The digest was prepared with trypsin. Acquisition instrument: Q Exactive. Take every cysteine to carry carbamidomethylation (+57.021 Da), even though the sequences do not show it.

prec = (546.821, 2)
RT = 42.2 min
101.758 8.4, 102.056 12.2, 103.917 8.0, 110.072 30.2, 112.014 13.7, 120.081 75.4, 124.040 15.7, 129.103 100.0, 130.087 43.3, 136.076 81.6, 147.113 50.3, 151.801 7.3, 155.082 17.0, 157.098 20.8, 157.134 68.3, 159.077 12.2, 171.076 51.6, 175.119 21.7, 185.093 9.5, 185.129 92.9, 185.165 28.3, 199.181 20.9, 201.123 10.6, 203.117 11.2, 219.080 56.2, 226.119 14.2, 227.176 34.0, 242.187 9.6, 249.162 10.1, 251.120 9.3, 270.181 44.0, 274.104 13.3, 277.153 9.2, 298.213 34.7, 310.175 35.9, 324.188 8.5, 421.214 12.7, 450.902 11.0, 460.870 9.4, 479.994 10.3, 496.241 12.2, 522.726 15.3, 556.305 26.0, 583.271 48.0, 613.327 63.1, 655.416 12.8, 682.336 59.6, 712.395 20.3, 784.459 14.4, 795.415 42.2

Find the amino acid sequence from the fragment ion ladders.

Precursor record: m/z 546.821 | charge 2+ | neutral mass 1091.627 Da.

y series from the C-terminal end, starting value H2O + H+ (19.018):
y1 147.113: +128.095 = K
y2 310.175: +163.062 = Y
y(n) 496.241: +186.066 = perhaps W, or A + D, or E + G (order unknown)
y(n) 583.271: +87.030 = S
y(n) 682.336: +99.065 = V
y(n) 795.415: +113.079 = L/I
Delta (MH+ - last y): 297.22 = a gap that this step does not resolve

b series read N-terminus first; origin at a proton (1.007):
b2 185.129: +184.122 = perhaps A + L/I (order unknown)
b3 298.213: +113.084 = L/I

These singly charged ions give only part of the sequence: [184.122 Da]LLVS[186.066 Da]YK. L stands for leucine or isoleucine, which have the same mass.

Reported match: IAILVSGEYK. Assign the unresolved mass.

Gap 184.122 -> IA (184.121)
Gap 186.066 -> GE (186.064)
Total: 1091.623 Da calculated, 1091.627 Da from the precursor.

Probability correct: 99%
Fragment annotation:
m/z 129.103: y1-H2O
m/z 185.129: b2
m/z 136.076: Imm-Y
m/z 157.134: a2
m/z 682.336: y6
m/z 147.113: y1
m/z 583.271: y5
m/z 130.087: y1-NH3
m/z 795.415: y7
m/z 310.175: y2
m/z 298.213: b3
m/z 227.176: int. IL
m/z 199.181: int. IL-CO
m/z 274.104: int. SGE
m/z 421.214: y3-H2O
m/z 496.241: y4
m/z 102.056: Imm-E